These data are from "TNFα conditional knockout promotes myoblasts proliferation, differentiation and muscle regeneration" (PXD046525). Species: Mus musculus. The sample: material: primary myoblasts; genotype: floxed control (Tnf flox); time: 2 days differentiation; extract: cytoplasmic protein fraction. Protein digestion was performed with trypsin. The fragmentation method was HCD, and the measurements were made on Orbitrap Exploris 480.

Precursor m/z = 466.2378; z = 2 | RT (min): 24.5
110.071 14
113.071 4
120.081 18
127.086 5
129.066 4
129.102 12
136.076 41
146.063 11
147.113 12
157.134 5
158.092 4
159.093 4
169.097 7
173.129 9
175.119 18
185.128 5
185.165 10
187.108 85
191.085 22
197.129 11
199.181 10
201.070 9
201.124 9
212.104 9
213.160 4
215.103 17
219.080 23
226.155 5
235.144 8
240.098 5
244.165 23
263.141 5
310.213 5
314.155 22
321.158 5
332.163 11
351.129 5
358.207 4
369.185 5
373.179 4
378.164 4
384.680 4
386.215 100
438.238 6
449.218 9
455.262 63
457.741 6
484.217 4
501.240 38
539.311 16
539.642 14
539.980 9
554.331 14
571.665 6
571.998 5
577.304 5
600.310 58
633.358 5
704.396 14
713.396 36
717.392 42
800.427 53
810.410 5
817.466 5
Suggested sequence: MSIVDPNR (prob. 0.99)
Formula: C38H66N12O13S | Share of listed intensity explained: 40% | Cleavages seen: 6 of 7 | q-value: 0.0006 | Species: Mus musculus | Measured neutral mass: 930.461 Da | Order not fixed by the main ion series: P6-N7
Assignments: y3 (386.22), y5 (600.31), y7 (800.43), y4 (501.24), y6 (713.40), b2 (219.08), b3-H2O (314.16), a2 (191.09), y1 (175.12), b3 (332.16), b2-H2O (201.07), y3-NH3 (369.19), y1-NH3 (158.09), y4-NH3 (484.22)